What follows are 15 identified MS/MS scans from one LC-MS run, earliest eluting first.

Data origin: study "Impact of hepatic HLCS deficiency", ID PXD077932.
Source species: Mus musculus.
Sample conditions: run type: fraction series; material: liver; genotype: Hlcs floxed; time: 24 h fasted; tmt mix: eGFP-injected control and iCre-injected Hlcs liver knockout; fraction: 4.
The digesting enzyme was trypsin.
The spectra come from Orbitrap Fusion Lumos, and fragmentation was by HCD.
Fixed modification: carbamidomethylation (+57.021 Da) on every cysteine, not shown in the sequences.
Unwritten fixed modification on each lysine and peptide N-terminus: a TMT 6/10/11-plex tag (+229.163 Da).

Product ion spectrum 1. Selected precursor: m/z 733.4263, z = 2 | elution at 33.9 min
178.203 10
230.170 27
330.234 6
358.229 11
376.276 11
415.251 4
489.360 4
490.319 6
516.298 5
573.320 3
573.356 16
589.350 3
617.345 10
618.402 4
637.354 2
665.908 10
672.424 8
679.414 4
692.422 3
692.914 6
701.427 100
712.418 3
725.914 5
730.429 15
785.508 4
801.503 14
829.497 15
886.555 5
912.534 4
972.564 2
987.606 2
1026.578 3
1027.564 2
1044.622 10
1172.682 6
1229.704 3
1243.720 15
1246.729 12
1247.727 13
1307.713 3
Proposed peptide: QGTTLVM(ox)NK, probability 99%
PTMs: oxidation on M7
Labelled peaks:
prec-CH4SO++ 701.427
cleaved tag 230.170
y3-CH4SO 573.356
b5 730.429
b6 829.497
a6 801.503
b1 358.229
y1 376.276
y8-CH4SO 1044.622
b4 617.345
y4-CH4SO 672.424
a1 330.234
y2 490.319
b3 516.298
y6-CH4SO 886.555
y5-CH4SO 785.508
b7-CH4SO 912.534
b2 415.251
b8-CH4SO 1026.578
b5-H2O 712.418
a4 589.350
y3 637.354
y7-CH4SO 987.606

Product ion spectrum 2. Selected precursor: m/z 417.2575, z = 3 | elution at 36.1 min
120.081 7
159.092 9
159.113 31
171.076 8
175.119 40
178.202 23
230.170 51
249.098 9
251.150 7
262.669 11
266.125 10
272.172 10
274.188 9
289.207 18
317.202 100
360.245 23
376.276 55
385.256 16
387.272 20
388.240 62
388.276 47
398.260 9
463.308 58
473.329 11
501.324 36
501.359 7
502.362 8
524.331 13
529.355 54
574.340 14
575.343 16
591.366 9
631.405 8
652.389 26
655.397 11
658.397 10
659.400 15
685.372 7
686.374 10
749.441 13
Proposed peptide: SALPGAHLVR, probability 99%
PTMs: only the fixed ones
Labelled peaks:
b1 317.202
b2 388.240
cleaved tag 230.170
y1 175.119
b3 501.324
y6 652.389
a2 360.245
y3 387.272
a1 289.207
y7 749.441
y4 524.331
b5 655.397
a3 473.329
y4++ 262.669
int. GAH 266.125
y2 274.188
int. HL 251.150

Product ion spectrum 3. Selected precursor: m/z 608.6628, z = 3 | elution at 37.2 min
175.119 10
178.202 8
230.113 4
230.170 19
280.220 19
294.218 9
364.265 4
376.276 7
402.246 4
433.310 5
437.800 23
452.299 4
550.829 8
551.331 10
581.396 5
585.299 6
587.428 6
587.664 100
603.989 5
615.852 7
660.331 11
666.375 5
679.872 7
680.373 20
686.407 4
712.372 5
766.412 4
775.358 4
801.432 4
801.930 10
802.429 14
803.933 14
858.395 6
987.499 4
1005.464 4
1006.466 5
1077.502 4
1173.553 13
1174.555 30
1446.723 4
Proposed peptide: KPAFM(ox)DEEVQR, probability 90%
PTMs: oxidation on M5
Labelled peaks:
cleaved tag 230.170
y10-CH4SO 1173.553
y5 660.331
y1 175.119
b1++ 294.218
b1 587.428
y7-CH4SO 858.395
y8-CH4SO M+1 1006.466
y6 775.358
y3 402.246
y8-CH4SO 1005.464

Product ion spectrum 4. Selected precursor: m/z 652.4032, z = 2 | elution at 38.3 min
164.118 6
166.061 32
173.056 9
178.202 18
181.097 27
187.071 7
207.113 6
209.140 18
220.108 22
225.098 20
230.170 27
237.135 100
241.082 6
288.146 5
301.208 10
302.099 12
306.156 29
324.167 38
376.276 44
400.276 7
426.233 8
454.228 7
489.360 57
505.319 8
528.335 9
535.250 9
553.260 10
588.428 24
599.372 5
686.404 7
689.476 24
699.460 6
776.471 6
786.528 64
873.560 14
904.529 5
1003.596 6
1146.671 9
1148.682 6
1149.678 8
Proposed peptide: AVQASIEK, probability 90%
PTMs: only the fixed ones
Labelled peaks:
y1 376.276
cleaved tag 230.170
b1 301.208
b3 528.335
y2 505.319
b2 400.276
b5 686.404
y5 776.471
y7 1003.596
y6 904.529
b4 599.372

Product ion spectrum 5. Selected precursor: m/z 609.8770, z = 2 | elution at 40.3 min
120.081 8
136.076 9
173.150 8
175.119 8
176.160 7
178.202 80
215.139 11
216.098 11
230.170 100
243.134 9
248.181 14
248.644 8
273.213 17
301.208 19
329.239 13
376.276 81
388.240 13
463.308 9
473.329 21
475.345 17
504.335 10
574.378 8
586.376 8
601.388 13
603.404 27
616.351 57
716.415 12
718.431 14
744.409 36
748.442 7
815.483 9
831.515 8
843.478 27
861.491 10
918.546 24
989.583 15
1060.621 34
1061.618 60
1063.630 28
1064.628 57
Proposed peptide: ASLDQVK, probability 99%
PTMs: only the fixed ones
Labelled peaks:
cleaved tag 230.170
y1 376.276
b4 616.351
b5 744.409
b6 843.478
y3 603.404
y6 918.546
a3 473.329
b1 301.208
y2 475.345
a1 273.213
y4 718.431
b2 388.240
a5 716.415
a6 815.483
y3-NH3 586.376
y5 831.515

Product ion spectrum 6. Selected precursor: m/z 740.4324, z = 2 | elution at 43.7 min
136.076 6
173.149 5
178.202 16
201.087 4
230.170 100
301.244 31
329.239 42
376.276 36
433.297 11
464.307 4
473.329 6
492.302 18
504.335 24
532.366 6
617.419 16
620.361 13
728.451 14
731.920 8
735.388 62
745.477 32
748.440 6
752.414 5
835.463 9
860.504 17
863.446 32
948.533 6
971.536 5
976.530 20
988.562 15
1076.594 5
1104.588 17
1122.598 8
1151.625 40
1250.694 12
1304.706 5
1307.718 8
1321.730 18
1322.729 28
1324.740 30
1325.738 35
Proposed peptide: VYQDQLQK, probability 99%
PTMs: only the fixed ones
Labelled peaks:
cleaved tag 230.170
b4 735.388
b1 329.239
y7 1151.625
y1 376.276
y4 745.477
b5 863.446
a1 301.244
y2 504.335
b6 976.530
b2 492.302
b7 1104.588
y5 860.504
y3 617.419
y6 988.562
y4-NH3 728.451
b3 620.361
prec-NH3++ 731.920
immonium Y 136.076
a6 948.533
y6-NH3 971.536
a7 1076.594
a2 464.307

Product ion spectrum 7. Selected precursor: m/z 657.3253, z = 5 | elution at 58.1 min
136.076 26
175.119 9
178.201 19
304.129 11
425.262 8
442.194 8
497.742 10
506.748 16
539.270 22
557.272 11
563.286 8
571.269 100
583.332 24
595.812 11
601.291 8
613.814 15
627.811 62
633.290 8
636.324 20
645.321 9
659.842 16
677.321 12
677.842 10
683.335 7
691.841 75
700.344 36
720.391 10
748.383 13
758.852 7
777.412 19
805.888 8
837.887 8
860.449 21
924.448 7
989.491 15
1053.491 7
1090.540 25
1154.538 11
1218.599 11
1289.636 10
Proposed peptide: WM(ox)HPSQELQIIGTYAQTEM(ox)GHGTHLR, probability 99%
PTMs: oxidation on M2 and oxidation on M19
Labelled peaks:
b7++ 571.269
b9++ 691.841
b8++ 627.811
b3 700.344
immonium Y 136.076
y10-CH4SO 1090.540
y5 583.332
y8-CH4SO 860.449
y7 777.412
b6++ 506.748
y9-CH4SO 989.491
b10++ 748.383
y12++ 677.321
y10 1154.538
y11-CH4SO 1218.599
b6-H2O++ 497.742
y12-CH4SO 1289.636
y6 720.391
y1 175.119
y12-CH4SO++ 645.321
b2 563.286
int. PSQE 442.194
y15++ 837.887
y3 425.262
y15-CH4SO++ 805.888
y11-NH3++ 633.290
int. PSQELQ 683.335
y8 924.448
y13++ 758.852
y9 1053.491

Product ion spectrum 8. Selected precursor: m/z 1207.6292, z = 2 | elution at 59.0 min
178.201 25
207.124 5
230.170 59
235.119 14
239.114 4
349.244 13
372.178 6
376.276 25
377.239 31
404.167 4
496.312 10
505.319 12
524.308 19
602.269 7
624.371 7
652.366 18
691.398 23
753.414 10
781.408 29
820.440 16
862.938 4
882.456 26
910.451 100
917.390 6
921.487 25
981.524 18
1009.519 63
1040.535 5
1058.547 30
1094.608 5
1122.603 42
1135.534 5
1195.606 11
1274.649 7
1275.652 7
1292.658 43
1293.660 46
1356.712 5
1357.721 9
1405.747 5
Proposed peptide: FFQEEVIPHHTEWEK, probability 99%
PTMs: only the fixed ones
Labelled peaks:
b5 910.451
b6 1009.519
cleaved tag 230.170
y8 M+1 1293.660
y8 1292.658
b7 1122.603
b1 377.239
y6 1058.547
b4 781.408
a5 882.456
y1 376.276
y5 921.487
y3 691.398
b2 524.308
a6 981.524
b3 652.366
y4 820.440
int. PH 235.119
a1 349.244
y2 505.319
y7 1195.606
a2 496.312
a4 753.414
a3 624.371
int. PHHTE 602.269
y8-H2O M+1 1275.652
y8-H2O 1274.649
int. PHH 372.178
y6-H2O 1040.535
a7 1094.608
b9 1356.712
int. PH-CO 207.124
y9 1405.747
int. HT 239.114

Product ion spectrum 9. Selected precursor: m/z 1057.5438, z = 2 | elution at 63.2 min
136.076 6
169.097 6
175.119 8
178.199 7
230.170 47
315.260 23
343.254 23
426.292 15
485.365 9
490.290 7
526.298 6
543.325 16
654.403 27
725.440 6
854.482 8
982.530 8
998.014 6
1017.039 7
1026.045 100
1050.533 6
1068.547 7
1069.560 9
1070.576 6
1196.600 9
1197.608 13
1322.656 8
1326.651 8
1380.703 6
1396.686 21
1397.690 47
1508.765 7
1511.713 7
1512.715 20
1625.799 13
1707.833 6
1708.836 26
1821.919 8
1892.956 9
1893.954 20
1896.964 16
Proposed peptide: LM(ox)IDAEQSYFQPAISR, probability 99%
PTMs: oxidation on M2
Labelled peaks:
cleaved tag 230.170
b4-CH4SO 654.403
a1 315.260
b1 343.254
y12 1396.686
y5 543.325
b2-CH4SO 426.292
y10 M+1 1197.608
y10 1196.600
b6-CH4SO 854.482
y1 175.119
y13 1511.713
y9 1068.547
b2 490.290
y5-NH3 526.298
b5-CH4SO 725.440
y9-H2O 1050.533
y15-CH4SO 1707.833
immonium Y 136.076

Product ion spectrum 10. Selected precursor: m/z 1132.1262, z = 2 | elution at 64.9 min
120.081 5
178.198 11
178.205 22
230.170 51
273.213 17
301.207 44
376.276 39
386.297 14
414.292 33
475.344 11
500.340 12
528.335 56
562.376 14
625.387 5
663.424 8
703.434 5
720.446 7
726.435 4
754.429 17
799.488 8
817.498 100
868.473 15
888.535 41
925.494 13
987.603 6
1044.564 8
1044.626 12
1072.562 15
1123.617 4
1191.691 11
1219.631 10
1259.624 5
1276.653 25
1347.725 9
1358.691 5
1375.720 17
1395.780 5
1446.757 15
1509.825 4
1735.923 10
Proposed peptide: AINPENGFFGVAPGTSVK, probability 99%
PTMs: only the fixed ones
Labelled peaks:
y6 817.498
b3 528.335
cleaved tag 230.170
b1 301.207
y7 888.535
y1 376.276
b2 414.292
b10 1276.653
b11 1375.720
b5 754.429
a1 273.213
b12 1446.757
b6 868.473
b8 1072.562
y3 562.376
a2 386.297
b7 925.494
y9 1044.626
a3 500.340
y2 475.344
y10 1191.691
y15 1735.923
b9 1219.631
a11 1347.725
a8 1044.564
y6-H2O 799.488
y4 663.424
y5 720.446
y8 987.603
y12 1395.780
b11-NH3 1358.691
immonium F 120.081
b10-NH3 1259.624
b4 625.387
y13 1509.825
prec-NH3++ 1123.617
a5 726.435

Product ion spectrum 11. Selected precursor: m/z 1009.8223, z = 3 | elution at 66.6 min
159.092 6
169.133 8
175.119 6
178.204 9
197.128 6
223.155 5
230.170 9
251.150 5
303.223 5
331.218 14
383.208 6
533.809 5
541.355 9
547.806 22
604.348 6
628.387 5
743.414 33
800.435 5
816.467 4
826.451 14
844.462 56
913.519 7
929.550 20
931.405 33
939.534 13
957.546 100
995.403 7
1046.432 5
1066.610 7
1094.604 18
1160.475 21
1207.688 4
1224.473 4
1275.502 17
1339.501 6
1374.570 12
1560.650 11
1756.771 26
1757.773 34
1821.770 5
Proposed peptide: TPLSDTLHLPVWVDNDGNCAAM(ox)AER, probability 99%
PTMs: oxidation on M22
Labelled peaks:
b7 957.546
b6 844.462
y16-CH4SO M+1 1757.773
y9-CH4SO 931.405
b5 743.414
y16-CH4SO 1756.771
b8++ 547.806
y11-CH4SO 1160.475
a7 929.550
b8 1094.604
y12-CH4SO 1275.502
b1 331.218
b6-H2O 826.451
b7-H2O 939.534
y13-CH4SO 1374.570
y14-CH4SO 1560.650
b3 541.355
cleaved tag 230.170
int. PV-CO 169.133
y9 995.403
a8 1066.610
immonium W 159.092
int. PV 197.128
int. PVW 383.208
b9++ 604.348
y12 1339.501
y1 175.119
int. LH-CO 223.155
b4 628.387
a1 303.223
y10-CH4SO 1046.432
int. LH 251.150
b9 1207.688
a6 816.467
y11 1224.473

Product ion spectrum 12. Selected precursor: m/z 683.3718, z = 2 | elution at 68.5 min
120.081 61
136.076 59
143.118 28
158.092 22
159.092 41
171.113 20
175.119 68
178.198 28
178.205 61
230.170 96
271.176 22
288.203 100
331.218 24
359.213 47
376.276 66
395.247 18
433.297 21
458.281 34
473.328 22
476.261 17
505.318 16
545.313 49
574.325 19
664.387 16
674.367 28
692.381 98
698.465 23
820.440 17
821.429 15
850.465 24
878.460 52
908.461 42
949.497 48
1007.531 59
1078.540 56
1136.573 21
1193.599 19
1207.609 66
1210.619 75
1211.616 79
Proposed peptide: EVSFWAELR, probability 99%
PTMs: only the fixed ones
Labelled peaks:
y2 288.203
b4 692.381
cleaved tag 230.170
y1 175.119
immonium F 120.081
y8 1007.531
b7 1078.540
b5 878.460
b3 545.313
b6 949.497
b1 359.213
y7 908.461
immonium W 159.092
b2 458.281
y5 674.367
a1 331.218
a5 850.465
y2-NH3 271.176
y1-NH3 158.092
a4 664.387
y6 821.429

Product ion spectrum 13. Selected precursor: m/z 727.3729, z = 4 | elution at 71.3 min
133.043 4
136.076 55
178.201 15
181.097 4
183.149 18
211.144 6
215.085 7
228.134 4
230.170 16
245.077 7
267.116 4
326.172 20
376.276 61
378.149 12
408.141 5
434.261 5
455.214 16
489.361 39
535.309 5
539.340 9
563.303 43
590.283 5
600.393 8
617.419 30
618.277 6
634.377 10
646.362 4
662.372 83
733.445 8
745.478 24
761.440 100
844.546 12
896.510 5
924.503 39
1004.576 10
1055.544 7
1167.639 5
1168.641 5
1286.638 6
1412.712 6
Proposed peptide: GFEVVYMTEPIDEYCVQQLK, probability 99%
PTMs: only the fixed ones
Labelled peaks:
b5 761.440
b4 662.372
y1 376.276
immonium Y 136.076
b3 563.303
y2 489.361
b6 924.503
y3 617.419
y4 745.478
int. PID 326.172
int. PI-CO 183.149
int. EPID 455.214
cleaved tag 230.170
y5 844.546
y6 1004.576
a4 634.377
a5 733.445
y3-NH3 600.393
int. DE 245.077
b7 1055.544
int. PIDEY 618.277
int. PI 211.144
y7 M+1 1168.641
a6 896.510
a3 535.309
int. DEY 408.141
b2 434.261
y7 1167.639
immonium C(cam) 133.043
int. VQ 228.134

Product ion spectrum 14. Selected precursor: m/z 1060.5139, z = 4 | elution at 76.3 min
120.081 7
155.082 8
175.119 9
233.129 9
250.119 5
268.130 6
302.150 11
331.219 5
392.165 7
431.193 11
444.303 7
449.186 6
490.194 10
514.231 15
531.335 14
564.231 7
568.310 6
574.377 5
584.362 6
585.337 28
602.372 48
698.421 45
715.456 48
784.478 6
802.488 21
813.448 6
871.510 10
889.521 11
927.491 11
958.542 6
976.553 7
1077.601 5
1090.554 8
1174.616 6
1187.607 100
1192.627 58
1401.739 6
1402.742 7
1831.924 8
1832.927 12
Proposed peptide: TLSAISSSTDPTSYDGFGPFM(ox)PGFETIPYNDLPALER, probability 99%
PTMs: oxidation on M21
Labelled peaks:
y10 1187.607
b10 1192.627
b4 602.372
b5 715.456
y6 698.421
y5 585.337
b6 802.488
b3 531.335
y16 M+1 1832.927
int. PGFE 431.193
int. FGP 302.150
b7 889.521
y8 927.491
int. PYND 490.194
b7-H2O 871.510
y1 175.119
int. GP 155.082
y9 1090.554
y16 1831.924
y12 M+1 1402.742
int. PFM(ox) 392.165
immonium F 120.081
int. PTSYD 564.231
b2 444.303
b8 976.553
b8-H2O 958.542
y5-NH3 568.310
y7 813.448
b6-H2O 784.478
int. GPFM(ox) 449.186
b10-H2O 1174.616
y12 1401.739
b4-H2O 584.362
b9 1077.601
b1 331.219
a4 574.377

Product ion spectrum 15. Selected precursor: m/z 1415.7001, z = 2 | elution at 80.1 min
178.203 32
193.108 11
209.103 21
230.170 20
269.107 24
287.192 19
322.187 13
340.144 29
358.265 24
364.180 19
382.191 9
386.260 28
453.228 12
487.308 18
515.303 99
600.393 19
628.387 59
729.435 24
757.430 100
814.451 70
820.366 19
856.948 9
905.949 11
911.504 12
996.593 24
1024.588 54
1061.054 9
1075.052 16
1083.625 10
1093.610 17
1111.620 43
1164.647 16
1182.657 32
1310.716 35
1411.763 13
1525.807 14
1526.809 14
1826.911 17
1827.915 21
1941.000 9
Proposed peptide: GVEIEGPLSAQTNWDIAHMISGFE, probability 99%
PTMs: only the fixed ones
Labelled peaks:
b5 757.430
b3 515.303
b6 814.451
b4 628.387
b8 1024.588
b9 1111.620
b11 1310.716
b10 1182.657
int. AHM 340.144
b2 386.260
a2 358.265
int. HM 269.107
a5 729.435
a8 996.593
b15 M+1 1827.915
int. AH 209.103
cleaved tag 230.170
a4 600.393
b1 287.192
y7 820.366
a3 487.308
b9-H2O 1093.610
b15 1826.911
b10-H2O 1164.647
b13 M+1 1526.809
b13 1525.807
b12 1411.763
int. IAH 322.187
int. IAHM 453.228
b7 911.504
a9 1083.625
int. HMI 382.191